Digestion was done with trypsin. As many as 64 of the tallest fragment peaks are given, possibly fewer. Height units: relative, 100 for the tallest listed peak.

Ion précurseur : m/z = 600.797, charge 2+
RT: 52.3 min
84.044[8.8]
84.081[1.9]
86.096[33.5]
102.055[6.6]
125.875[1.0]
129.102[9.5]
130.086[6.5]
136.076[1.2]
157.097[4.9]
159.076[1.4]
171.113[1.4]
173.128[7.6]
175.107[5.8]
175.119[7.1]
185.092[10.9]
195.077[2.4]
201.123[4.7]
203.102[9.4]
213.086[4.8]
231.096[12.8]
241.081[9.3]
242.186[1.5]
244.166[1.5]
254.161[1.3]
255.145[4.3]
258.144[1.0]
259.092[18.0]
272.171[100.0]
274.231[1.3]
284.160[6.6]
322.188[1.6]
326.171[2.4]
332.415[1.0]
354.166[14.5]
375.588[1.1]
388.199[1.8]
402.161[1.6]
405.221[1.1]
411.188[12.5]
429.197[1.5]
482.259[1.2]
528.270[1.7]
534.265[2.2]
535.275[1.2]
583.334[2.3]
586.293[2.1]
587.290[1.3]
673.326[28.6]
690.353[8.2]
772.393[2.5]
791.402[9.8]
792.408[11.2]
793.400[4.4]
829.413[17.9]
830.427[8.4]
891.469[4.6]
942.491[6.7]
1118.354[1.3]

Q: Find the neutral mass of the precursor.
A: 1199.579 Da, the result of (m/z minus 1.00728) times 2.

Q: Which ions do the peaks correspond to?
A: 175.119 [y1]; 272.171 [y2]; 586.293 [y5]; 673.326 [y6]; 772.393 [y7]; 829.413 [y8]; 942.491 [y9]; 259.092 [b2]; 429.197 [b4]; 528.270 [b5]; 254.161 [y2-H2O]; 255.145 [y2-NH3]; 241.081 [b2-H2O]; 354.166 [b3-H2O]; 411.188 [b4-H2O]; 102.055 [a1]; 231.096 [a2]; 129.102 [int GV-CO]; 157.097 [int GV]; 159.076 [int SA]; 171.113 [int LG]; 185.092 [int DP-CO]; 213.086 [int DP]; 258.144 [int VSA]; 402.161 [int SAQD]; 84.044 [imm E-H2O]; 86.096 [imm L/I]

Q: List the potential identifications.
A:
* EELGVSAQDPR | almost certain

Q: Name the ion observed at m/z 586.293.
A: m/z 586.293 is assigned as y5, that is, the last 5 residues (AQDPR), charge 1+.

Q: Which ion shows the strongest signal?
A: Ion y2 is the peak at m/z 272.171: the last 2 residues (PR), charge 1+.

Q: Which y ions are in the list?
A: y1, y2, y5, y6, y7, y8 and y9.